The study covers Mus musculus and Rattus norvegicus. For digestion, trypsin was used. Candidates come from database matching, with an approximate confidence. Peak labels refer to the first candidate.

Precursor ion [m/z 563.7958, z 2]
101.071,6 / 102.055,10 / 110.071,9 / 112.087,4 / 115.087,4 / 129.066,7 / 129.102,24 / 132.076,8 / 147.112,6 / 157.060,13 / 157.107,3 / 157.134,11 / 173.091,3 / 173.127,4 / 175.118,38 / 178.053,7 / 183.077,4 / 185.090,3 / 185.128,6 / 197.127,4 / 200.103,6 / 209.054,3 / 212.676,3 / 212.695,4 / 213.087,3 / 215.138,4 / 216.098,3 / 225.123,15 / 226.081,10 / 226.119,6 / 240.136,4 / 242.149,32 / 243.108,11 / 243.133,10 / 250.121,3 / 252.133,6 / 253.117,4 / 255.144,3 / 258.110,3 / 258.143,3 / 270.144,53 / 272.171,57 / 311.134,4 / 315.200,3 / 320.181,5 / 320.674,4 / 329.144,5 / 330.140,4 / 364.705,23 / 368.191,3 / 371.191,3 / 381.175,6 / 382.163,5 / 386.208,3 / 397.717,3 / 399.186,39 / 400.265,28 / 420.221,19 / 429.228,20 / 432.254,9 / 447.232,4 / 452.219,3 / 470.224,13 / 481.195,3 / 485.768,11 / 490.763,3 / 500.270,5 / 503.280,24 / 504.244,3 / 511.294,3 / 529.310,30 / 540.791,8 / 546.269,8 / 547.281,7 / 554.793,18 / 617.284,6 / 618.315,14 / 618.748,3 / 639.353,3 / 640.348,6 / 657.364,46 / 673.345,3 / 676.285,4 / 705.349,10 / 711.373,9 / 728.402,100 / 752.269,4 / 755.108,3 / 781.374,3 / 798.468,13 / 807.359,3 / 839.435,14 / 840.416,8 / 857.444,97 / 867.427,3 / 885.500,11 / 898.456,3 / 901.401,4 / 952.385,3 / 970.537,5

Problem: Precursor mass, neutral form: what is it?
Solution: The expression (m/z − 1.00728) × 2 evaluates to 1125.577 Da.

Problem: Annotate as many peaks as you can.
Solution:
175.118,y1
272.171,y2
400.265,y3
529.310,y4
657.364,y5
728.402,y6
364.705,y6(2+)
857.444,y7
429.228,y7(2+)
970.537,y8
485.768,y8(2+)
157.060,b1
270.144,b2
399.186,b3
470.224,b4
157.107,y1-H2O
255.144,y2-NH3
511.294,y4-H2O
639.353,y5-H2O
320.181,y5-H2O(2+)
320.674,y5-NH3(2+)
711.373,y6-NH3
839.435,y7-H2O
840.416,y7-NH3
420.221,y7-H2O(2+)
252.133,b2-H2O
253.117,b2-NH3
381.175,b3-H2O
382.163,b3-NH3
129.066,a1
242.149,a2
371.191,a3
554.793,parent-H2O(2+)
200.103,int. AQ
215.138,int. IE-CO
225.123,int. IE-H2O
240.136,int. EK-H2O
243.133,int. IE
258.110,int. QE
258.143,int. EK
311.134,int. EAQ-H2O
329.144,int. EAQ
368.191,int. QEK-H2O
386.208,int. QEK
101.071,imm. Q
102.055,imm. E
112.087,imm. R-NH3

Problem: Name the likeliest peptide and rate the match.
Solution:
* (fo)-QIEAQEKPR 0.90

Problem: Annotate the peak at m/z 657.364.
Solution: The identity of the m/z 657.364 peak is y5: the last 5 residues (QEKPR), charge 1+.

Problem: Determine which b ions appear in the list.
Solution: b1, b2, b3 and b4.

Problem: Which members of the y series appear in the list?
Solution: y1, y2, y3, y4, y5, y6, y7 and y8.